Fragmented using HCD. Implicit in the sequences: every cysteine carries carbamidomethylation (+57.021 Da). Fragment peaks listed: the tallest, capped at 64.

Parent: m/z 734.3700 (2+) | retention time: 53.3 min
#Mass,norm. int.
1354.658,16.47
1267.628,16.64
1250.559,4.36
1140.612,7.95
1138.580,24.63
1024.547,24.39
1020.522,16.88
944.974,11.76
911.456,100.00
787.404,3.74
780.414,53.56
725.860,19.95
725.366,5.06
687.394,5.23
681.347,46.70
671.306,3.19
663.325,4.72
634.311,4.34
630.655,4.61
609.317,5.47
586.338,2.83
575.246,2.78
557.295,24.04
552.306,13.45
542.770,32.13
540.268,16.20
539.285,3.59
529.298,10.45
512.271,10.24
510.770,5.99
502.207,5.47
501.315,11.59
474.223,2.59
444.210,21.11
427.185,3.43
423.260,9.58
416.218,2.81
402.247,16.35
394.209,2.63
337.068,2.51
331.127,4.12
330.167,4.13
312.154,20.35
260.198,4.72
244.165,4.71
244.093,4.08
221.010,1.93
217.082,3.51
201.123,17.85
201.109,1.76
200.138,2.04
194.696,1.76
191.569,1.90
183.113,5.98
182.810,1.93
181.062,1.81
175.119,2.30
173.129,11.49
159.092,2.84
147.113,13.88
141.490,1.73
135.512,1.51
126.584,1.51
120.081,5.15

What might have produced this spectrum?
LSENLMVEEYLK (fairly high)

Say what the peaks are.
911.46 -> y7 | 780.41 -> y6 | 681.35 -> y5 | 1138.58 -> y9 | 1024.55 -> y8 | 557.30 -> b5 | 444.21 -> b4 | 312.15 -> b3-H2O | 725.86 -> precursor-NH3²⁺ | 201.12 -> b2 | 1267.63 -> y10 | 1354.66 -> y11 | 540.27 -> b5-NH3 | 147.11 -> y1 | 552.31 -> y4 | 173.13 -> a2 | 529.30 -> a5 | 423.26 -> y3 | 183.11 -> b2-H2O | 725.37 -> precursor-H2O²⁺ | 260.20 -> y2 | 634.31 -> y10²⁺ | 330.17 -> b3 | 331.13 -> internal-SEN | 244.09 -> internal-EN | 787.40 -> b7 | 539.29 -> b5-H2O | 217.08 -> internal-SE | 427.19 -> b4-NH3 | 671.31 -> b6-NH3 | 416.22 -> a4

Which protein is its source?
Toll-like receptor 2 (TLR2, O60603), residues 367 to 378.

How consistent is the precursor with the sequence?
With a calculated m/z of 734.3736, the error comes to -4.9 ppm.